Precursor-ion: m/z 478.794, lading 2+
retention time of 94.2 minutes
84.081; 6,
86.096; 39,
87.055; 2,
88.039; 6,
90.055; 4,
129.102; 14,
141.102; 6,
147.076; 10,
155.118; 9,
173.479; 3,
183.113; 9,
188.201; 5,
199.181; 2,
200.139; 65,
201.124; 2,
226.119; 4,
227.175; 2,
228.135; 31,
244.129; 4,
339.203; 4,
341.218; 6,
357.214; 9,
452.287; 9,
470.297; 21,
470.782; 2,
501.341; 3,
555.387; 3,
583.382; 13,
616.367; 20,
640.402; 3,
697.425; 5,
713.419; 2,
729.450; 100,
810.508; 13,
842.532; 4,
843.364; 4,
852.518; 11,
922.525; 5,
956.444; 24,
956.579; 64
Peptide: NILDKLLGA, 0.99
Intensity explained: 76%; Backbone bonds with an ion: 7 of 8; Source protein: Protein diaphanous homolog 2 (DIAPH2, O60879); Position in protein: 289-297; Organism: Homo sapiens; Stretches of unproven order: K5-L6
Explained peaks: imm K-NH3 84.081 | imm L/I 86.096 | a1 87.055 | imm D 88.039 | y1 90.055 | y2 147.076 | int(IL-CO) 199.181 | a2 200.139 | int(IL) 227.175 | b2 228.135 | int(DK) 244.129 | b3 341.218 | int(LDK) 357.214 | int(ILDK) 470.297 | y5 501.341 | y6 616.367 | b6 697.425 | y7 729.450 | b7 810.508 | y8 842.532 | precursor 956.579

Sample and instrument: The specimen is from Homo sapiens. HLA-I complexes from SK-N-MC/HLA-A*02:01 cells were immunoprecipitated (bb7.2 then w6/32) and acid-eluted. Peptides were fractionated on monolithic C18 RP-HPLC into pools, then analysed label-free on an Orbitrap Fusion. Experimental condition: run type: fraction series; strain: SK-N-MC expressing HLA-A*02:01; material: cells; health: Ewing sarcoma; treatment: untreated; extract: HLA class I peptides (bb7.2 immunoprecipitation); fraction: 10. Protease treatment was omitted before the peptides were measured. Analysis was carried out on Orbitrap Fusion.